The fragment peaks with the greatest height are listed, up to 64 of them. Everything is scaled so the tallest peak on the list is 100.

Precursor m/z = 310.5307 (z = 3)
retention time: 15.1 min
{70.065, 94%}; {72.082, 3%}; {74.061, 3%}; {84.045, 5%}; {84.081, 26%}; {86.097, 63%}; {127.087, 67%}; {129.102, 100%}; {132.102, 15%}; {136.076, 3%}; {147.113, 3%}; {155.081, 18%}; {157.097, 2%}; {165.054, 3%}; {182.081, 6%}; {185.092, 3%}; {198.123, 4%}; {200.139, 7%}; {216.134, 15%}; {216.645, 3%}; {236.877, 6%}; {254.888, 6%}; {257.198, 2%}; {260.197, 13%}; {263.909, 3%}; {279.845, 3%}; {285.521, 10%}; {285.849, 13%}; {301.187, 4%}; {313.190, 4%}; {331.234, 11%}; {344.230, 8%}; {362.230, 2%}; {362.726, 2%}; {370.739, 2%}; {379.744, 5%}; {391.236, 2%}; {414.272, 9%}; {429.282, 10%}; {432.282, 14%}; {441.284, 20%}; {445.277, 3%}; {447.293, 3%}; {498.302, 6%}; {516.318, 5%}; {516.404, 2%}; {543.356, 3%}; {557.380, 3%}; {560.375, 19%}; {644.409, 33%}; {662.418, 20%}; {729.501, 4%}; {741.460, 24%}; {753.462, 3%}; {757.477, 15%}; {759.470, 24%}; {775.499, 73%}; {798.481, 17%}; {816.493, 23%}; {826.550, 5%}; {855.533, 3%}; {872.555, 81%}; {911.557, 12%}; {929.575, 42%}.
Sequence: GPSKKTAKL
Confidence in the match: 99%
Modifications: none | Formula: C41H76N12O12 | Calculated monoisotopic mass: 928.5706 Da | Bond coverage: 7 of 8 | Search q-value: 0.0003 | Residues the ladder does not order: S3-K4
Peak labels:
* 70.065 = imm. P
* 74.061 = imm. T
* 84.081 = imm. K-NH3
* 86.097 = imm. L/I
* 127.087 = a2
* 132.102 = y1
* 155.081 = b2
* 157.097 = int(PS-CO)
* 185.092 = int(PS)
* 198.123 = int(SK-H2O)
* 200.139 = int(AK)
* 216.134 = int(SK)
* 216.645 = y4++
* 257.198 = int(KK)
* 260.197 = y2
* 301.187 = int(KTA)
* 313.190 = int(PSK)
* 331.234 = y3
* 344.230 = int(SKK)
* 379.744 = y7-NH3++
* 391.236 = b8-NH3++
* 414.272 = y4-H2O
* 429.282 = int(KKTA)
* 432.282 = y4
* 441.284 = int(PSKK)
* 445.277 = int(SKKT)
* 498.302 = b5
* 543.356 = y5-NH3
* 560.375 = y5
* 775.499 = y7
* 798.481 = b8
* 855.533 = y8-NH3
* 872.555 = y8
* 929.575 = parent

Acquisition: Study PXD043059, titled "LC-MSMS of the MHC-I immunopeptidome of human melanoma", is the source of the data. The sample derives from Homo sapiens. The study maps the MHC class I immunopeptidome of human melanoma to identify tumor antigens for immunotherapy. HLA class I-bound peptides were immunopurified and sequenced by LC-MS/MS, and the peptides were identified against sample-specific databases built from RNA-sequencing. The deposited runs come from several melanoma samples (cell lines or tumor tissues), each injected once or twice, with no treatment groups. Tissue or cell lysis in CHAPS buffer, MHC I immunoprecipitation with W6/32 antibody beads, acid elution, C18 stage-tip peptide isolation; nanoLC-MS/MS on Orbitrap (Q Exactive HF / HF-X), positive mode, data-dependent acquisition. Sample details: extract: MHC class I immunoprecipitated peptides. The workflow contained no protease digestion step.